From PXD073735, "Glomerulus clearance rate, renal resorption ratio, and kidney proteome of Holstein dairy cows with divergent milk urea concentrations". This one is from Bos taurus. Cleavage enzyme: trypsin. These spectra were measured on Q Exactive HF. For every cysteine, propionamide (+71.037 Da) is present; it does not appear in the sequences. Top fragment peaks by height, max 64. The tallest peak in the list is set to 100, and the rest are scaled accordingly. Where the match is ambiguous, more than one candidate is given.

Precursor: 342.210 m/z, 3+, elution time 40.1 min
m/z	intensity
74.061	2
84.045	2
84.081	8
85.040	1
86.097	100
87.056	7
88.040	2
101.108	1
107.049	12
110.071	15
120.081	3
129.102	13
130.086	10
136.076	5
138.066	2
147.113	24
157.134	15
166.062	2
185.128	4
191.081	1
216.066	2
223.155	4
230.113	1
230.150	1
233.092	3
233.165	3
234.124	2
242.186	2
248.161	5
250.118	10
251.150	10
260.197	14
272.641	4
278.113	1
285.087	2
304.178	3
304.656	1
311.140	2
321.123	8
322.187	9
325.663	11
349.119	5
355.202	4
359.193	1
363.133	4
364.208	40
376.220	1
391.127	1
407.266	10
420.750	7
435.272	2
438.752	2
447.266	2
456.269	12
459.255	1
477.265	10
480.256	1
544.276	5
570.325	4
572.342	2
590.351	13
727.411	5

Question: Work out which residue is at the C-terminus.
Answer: K (lysine).

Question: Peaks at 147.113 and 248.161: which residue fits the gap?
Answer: The step is 101.048; threonine (T) has residue mass 101.048 and matches it.

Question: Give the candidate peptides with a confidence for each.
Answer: IALHLTQTK 99%

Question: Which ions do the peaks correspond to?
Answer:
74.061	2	y1^2
84.045	2	Imm-Q-NH3
84.081	8	Imm-K-NH3
85.040	1	?
86.097	100	Imm-L/I
87.056	7	?
88.040	2	?
101.108	1	Imm-K
107.049	12	?
110.071	15	Imm-H
120.081	3	?
129.102	13	y1-H2O
130.086	10	y1-NH3
136.076	5	?
138.066	2	?
147.113	24	y1
157.134	15	a2
166.062	2	?
185.128	4	b2
191.081	1	?
216.066	2	?
223.155	4	internal LH-CO
230.113	1	internal TQ
230.150	1	y2-H2O
233.092	3	?
233.165	3	?
234.124	2	?
242.186	2	?
248.161	5	y2
250.118	10	?
251.150	10	internal LH
260.197	14	?
272.641	4	?
278.113	1	?
285.087	2	?
304.178	3	?
304.656	1	?
311.140	2	?
321.123	8	?
322.187	9	internal ALH
325.663	11	?
349.119	5	?
355.202	4	y6-H2O^2
359.193	1	y3-NH3
363.133	4	?
364.208	40	y6^2
376.220	1	y3
391.127	1	?
407.266	10	?
420.750	7	y7^2
435.272	2	b4
438.752	2	?
447.266	2	y8-H2O^2
456.269	12	y8^2
459.255	1	y4-H2O
477.265	10	y4
480.256	1	internal HLTQ
544.276	5	?
570.325	4	?
572.342	2	y5-H2O
590.351	13	y5
727.411	5	y6

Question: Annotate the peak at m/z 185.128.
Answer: What appears at m/z 185.128 is b2, namely the first 2 residues (IA), charge 1+.

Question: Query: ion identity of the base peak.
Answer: The ion Imm-L/I accounts for m/z 86.097: the immonium ion of leucine or isoleucine.